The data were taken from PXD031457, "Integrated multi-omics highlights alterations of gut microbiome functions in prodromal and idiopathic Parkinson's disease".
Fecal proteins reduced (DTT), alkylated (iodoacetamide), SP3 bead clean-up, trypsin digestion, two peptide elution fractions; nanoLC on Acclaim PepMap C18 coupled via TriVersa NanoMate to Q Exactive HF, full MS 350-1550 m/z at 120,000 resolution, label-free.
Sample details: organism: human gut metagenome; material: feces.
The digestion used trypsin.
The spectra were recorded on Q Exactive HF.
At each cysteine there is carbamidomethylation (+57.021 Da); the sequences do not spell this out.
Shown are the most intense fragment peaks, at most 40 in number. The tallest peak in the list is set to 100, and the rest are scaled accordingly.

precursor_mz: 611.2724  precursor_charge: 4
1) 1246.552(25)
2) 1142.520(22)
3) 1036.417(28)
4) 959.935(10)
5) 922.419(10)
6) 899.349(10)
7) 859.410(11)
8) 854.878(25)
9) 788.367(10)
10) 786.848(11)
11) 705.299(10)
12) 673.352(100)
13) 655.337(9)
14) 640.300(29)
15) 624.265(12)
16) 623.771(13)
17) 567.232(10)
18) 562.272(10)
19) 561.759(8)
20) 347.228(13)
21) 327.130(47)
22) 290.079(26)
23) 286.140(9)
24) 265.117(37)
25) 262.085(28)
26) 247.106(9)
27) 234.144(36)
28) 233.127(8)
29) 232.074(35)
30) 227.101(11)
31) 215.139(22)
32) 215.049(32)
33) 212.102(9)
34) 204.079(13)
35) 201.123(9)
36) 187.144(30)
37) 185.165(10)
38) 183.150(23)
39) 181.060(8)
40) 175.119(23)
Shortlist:
* ACEYPIHYEHGPEADPNDLSK	0.99
Mods: only the fixed ones
Chemical formula: C106H152N28O37S
Theoretical neutral mass: 2441.0594 Da
Precursor mass error: +0.5 ppm
Explained intensity: 46%
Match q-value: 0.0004
Precursor neutral mass: 2441.060 Da
Order not shown by the fragments: A1-C2, E3-Y4, P5-I6, H7-E9, G11-E13, P16-D18, S20-K21
Peak identities:
204.079 → a2
232.074 → b2
234.144 → y2
327.130 → internal-DPN
347.228 → y3
567.232 → internal-HYEH
640.300 → y12(2+)
655.337 → y6-H2O
673.352 → y6
788.367 → y7
854.878 → y15(2+)
859.410 → y8
959.935 → y17(2+)
1142.520 → y11